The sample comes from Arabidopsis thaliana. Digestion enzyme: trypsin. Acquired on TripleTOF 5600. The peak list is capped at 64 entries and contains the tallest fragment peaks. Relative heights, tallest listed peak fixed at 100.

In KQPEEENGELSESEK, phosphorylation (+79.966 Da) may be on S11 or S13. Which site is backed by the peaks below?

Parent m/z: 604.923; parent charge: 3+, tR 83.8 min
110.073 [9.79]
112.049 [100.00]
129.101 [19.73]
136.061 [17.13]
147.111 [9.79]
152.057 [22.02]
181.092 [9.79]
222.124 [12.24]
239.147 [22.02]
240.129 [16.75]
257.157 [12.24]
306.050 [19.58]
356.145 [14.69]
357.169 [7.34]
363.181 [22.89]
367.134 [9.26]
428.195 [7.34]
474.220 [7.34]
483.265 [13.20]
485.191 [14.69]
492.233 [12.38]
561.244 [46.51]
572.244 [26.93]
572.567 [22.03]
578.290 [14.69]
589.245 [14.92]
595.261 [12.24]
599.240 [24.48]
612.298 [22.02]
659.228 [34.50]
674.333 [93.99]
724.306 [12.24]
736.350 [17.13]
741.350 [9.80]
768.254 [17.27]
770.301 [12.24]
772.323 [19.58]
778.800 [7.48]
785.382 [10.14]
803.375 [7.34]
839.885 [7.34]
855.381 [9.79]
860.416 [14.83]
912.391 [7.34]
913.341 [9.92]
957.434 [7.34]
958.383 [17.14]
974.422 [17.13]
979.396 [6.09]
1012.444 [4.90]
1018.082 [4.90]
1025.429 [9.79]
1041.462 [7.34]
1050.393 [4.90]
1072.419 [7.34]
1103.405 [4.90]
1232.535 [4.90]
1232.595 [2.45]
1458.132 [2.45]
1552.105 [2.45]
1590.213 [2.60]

Modified at S11: KQPEEENGELS[Phospho]ESEK. When tested against y3 at 363.181 and y4 at 492.233, the placement at S11 holds and the placement at S13 does not.

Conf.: 0.90
Not ruled out: KQPEEENGELSES[Phospho]EK 0.10
Ion assignments, taking the likeliest candidate: 129.101: y1-18 | 147.111: y1 | 239.147: b2-18 | 257.157: b2 | 356.145: internal-PEE | 363.181: y3 | 428.195: b7(2+) | 474.220: y4-18 | 483.265: b4 | 485.191: internal-PEEE | 492.233: y4 | 561.244: y5-98 | 595.261: b5-17 | 599.240: precursor-17(3+) | 612.298: b5 | 659.228: y5 | 674.333: y6-98 | 724.306: b6-17 | 741.350: b6 | 770.301: y13-17(2+) | 772.323: y6 | 778.800: y13(2+) | 803.375: y7-98 | 855.381: b7 | 860.416: y8-98 | 912.391: b8 | 958.383: y8 | 1041.462: b9 | 1072.419: y9 | 1232.535: y11-98